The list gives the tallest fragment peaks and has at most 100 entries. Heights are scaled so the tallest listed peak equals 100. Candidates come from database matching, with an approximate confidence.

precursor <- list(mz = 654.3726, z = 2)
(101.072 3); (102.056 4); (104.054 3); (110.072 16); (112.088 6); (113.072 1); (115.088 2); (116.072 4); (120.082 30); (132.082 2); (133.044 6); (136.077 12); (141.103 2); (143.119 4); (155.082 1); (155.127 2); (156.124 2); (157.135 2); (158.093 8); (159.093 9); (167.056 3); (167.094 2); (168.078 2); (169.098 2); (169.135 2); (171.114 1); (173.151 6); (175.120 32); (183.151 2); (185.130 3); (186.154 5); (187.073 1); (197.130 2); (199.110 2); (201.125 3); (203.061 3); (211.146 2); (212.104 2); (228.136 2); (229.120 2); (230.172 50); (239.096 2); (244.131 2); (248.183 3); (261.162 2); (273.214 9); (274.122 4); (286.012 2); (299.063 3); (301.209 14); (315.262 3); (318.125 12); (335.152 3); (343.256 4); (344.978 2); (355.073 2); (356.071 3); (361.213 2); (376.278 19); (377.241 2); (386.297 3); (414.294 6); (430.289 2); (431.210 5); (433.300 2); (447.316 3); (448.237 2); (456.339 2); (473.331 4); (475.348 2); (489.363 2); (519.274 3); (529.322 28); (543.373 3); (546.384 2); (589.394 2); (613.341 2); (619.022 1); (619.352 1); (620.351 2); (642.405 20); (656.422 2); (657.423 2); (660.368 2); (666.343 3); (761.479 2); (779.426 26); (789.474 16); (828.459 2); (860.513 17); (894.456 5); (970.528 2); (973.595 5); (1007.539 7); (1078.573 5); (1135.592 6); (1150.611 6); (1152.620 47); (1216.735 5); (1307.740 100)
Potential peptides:
  (tmt)-ALDLFALC(cam)R, almost certain, 99%
Modified residues: a TMT 6/10/11-plex tag on the N-terminus and carbamidomethylation on C8; Formula: C56[13C]4H99N14[15N]O15S; Monoisotopic mass: 1306.7270 Da; Explained intensity: 60%; Bonds covered: 8 of 8; Taxon: Cupriavidus necator; Neutral mass: 1306.731 Da; Order not fixed by the main ion series: none
Peak assignments: 175.120 is y1, 335.152 is y2, 448.237 is y3, 519.274 is y4, 666.343 is y5, 779.426 is y6, 894.456 is y7, 1007.539 is y8, 301.209 is b1, 414.294 is b2, 529.322 is b3, 642.405 is b4, 789.474 is b5, 860.513 is b6, 973.595 is b7, 158.093 is y1-NH3, 318.125 is y2-NH3, 431.210 is y3-NH3, 273.214 is a1, 386.297 is a2, 761.479 is a5, 1307.740 is prec, 112.088 is immonium R-NH3, 120.082 is immonium F, 133.044 is immonium C(cam), 230.172 is whole tag

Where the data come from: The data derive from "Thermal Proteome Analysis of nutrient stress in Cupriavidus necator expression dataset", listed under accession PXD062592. Material from Cupriavidus necator H16 was analysed. Recorded for this sample: strain: H16; material: cells. Digestion of the proteins employed trypsin. Acquisition was done on Q Exactive. The software merged each recognised isotope cluster into one peak at charge 1.